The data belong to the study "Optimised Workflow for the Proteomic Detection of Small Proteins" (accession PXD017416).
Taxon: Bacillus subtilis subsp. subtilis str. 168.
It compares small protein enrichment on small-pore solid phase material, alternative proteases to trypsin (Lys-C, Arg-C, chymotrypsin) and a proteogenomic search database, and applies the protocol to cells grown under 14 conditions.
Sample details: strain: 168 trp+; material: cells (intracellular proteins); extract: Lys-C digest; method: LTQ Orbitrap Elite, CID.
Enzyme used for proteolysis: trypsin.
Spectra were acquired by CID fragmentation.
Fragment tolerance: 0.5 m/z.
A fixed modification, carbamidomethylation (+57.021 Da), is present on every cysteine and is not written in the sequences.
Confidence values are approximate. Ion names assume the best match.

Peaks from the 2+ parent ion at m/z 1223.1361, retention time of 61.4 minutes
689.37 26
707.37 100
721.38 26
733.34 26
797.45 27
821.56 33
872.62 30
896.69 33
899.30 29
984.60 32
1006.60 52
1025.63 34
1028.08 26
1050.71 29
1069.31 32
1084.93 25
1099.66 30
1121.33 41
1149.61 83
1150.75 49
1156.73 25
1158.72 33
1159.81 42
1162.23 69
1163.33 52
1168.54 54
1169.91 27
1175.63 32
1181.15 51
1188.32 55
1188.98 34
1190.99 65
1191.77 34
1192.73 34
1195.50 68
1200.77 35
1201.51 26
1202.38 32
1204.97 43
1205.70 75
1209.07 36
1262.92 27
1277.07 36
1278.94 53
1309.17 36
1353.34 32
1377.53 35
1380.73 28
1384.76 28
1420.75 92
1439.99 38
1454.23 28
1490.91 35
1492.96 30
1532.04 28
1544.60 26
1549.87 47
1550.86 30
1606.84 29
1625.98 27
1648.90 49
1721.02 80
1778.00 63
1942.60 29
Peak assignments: 707.37 (y6) | 1420.75 (y13) | 1149.61 (y10) | 1778.00 (y16) | 1648.90 (y15) | 1150.75 (y10 13C) | 1549.87 (y14) | 1025.63 (b9) | 1550.86 (y14 13C) | 1050.71 (y9) | 1625.98 (b15) | 797.45 (b7) | 689.37 (y6-H2O)
Hits:
- (+26)-AKDDVIEVEGTIVETLPNAMFK | 35%
- something else | 65%